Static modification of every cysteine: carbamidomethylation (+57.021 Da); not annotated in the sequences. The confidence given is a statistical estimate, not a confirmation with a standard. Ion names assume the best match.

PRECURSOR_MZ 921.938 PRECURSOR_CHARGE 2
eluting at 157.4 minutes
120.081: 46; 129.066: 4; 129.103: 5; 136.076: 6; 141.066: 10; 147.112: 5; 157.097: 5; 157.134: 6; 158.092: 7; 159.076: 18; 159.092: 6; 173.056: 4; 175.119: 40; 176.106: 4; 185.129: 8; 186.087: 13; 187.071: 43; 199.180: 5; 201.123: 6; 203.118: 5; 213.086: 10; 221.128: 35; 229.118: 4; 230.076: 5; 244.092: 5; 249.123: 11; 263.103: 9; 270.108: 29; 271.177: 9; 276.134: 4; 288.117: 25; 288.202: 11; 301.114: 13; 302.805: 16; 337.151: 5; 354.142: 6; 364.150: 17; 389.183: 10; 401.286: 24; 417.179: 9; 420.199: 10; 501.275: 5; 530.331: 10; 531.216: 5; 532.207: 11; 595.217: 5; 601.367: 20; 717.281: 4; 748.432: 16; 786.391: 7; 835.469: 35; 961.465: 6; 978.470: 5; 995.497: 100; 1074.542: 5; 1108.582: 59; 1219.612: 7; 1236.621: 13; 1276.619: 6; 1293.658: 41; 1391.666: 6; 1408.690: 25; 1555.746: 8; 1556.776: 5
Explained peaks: {"175.12": "y1 +R", "288.20": "y2 +L", "401.29": "y3 +L", "530.33": "y4 +E", "601.37": "y5 +A", "748.43": "y6 +F", "835.47": "y7 +S", "995.50": "y8 +C", "1108.58": "y9 +I", "1293.66": "y11 +GQ", "1408.69": "y12 +D", "1555.75": "y13 +F", "187.07": "b2 +GE", "288.12": "b3 +T", "158.09": "y1-NH3", "271.18": "y2-NH3", "978.47": "y8-NH3", "1219.61": "y10-NH3", "1276.62": "y11-NH3", "1391.67": "y12-NH3", "270.11": "b3-H2O", "417.18": "b4-H2O", "532.21": "b5-H2O", "717.28": "b7-H2O", "159.08": "a2", "173.06": "int. DG", "186.09": "int. GQ", "221.13": "int. TF-CO", "249.12": "int. TF", "263.10": "int. FD", "301.11": "int. DGQ", "364.15": "int. TFD", "120.08": "imm F"}
Best match: GETFDGQICSFAELLR [99%]
Modified residues: only the fixed ones
Calculated monoisotopic mass: 1841.8618 Da
Share of listed intensity explained: 78%
Precursor neutral mass: 1841.861 Da

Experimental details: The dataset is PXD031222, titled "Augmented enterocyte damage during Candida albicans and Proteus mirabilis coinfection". The study's record names Candida albicans and Proteus mirabilis HI4320. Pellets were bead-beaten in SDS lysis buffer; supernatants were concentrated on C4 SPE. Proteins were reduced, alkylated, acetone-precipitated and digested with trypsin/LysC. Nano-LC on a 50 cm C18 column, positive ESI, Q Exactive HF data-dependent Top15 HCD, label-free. Experimental condition: strain: HI4320; medium: KBM cell culture medium; treatment: none (unconditioned medium); time: 5 h. The proteins were cleaved with trypsin. What were the spectra measured on? Q Exactive HF.